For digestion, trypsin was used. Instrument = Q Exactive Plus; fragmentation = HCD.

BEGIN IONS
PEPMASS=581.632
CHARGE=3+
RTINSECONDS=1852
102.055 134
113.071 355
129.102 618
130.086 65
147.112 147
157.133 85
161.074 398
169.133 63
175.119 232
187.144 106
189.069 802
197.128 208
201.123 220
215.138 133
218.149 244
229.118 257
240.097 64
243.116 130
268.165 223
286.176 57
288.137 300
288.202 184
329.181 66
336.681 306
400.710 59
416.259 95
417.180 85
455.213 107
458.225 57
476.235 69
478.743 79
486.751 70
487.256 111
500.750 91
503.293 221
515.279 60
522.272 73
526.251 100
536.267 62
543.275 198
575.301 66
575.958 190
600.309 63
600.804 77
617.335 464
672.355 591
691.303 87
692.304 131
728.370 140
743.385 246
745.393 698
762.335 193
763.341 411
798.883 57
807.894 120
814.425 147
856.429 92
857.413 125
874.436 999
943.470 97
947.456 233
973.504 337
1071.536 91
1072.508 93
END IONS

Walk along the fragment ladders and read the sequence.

Converting the precursor at m/z 581.632 (3+) to neutral mass gives 1741.874 Da.

The y series goes from the C-terminus, and its starting value is water plus a proton (19.018):
y1 147.112: +128.094 = K
y2 218.149: +71.037 = A
y4 476.235: +258.086 = perhaps E + E
y5 575.301: +99.066 = V
y6 672.355: +97.054 = P
y7 743.385: +71.030 = A
y8 814.425: +71.040 = A
y9 943.470: +129.045 = E
y10 1072.508: +129.038 = E
Mass difference, last y ion to MH+: 670.37 = a gap, not read here

b series read N-terminus first; origin at a proton (1.007):
b ion 543.275: +542.268 = a gap, not read here
b ion 1071.536: +528.261 = a gap, not read here

The complement of y 1072.508 lies 128.11 from b 543.275: K

Together the steps give [542.268]KEEAAPV[258.086]AK, with each open stretch written as its mass.

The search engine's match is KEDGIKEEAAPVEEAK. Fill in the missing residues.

Gap 542.268 -> KEDGI (542.270)
Gap 258.086 -> EE (258.085)
Peptide mass: 1741.873 Da (calculated).

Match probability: 0.99
Assigned peaks: 147.112 -> y1, 218.149 -> y2, 476.235 -> y4, 575.301 -> y5, 672.355 -> y6, 336.681 -> y6 2+, 743.385 -> y7, 814.425 -> y8, 943.470 -> y9, 1072.508 -> y10, 600.804 -> y11 2+, 807.894 -> y15 2+, 543.275 -> b5, 400.710 -> b7 2+, 500.750 -> b9 2+, 1071.536 -> b10, 536.267 -> b10 2+, 798.883 -> b15 2+, 129.102 -> y1-H2O, 130.086 -> y1-NH3, 201.123 -> y2-NH3, 329.181 -> y3-H2O, 458.225 -> y4-H2O, 526.251 -> b5-NH3, 515.279 -> a5, 575.958 -> precursor-NH3 3+, 268.165 -> int APV, 455.213 -> int PVEE, 102.055 -> E immonium
Probable co-eluting peptide: GMVEQNSQLR (2+, m/z 581.29): 175.119 -> y1, 189.069 -> b2, 288.137 -> b3, 288.202 -> y2, 416.259 -> y3, 417.180 -> b4, 503.293 -> y4, 617.335 -> y5, 745.393 -> y6, 874.436 -> y7, 973.504 -> y8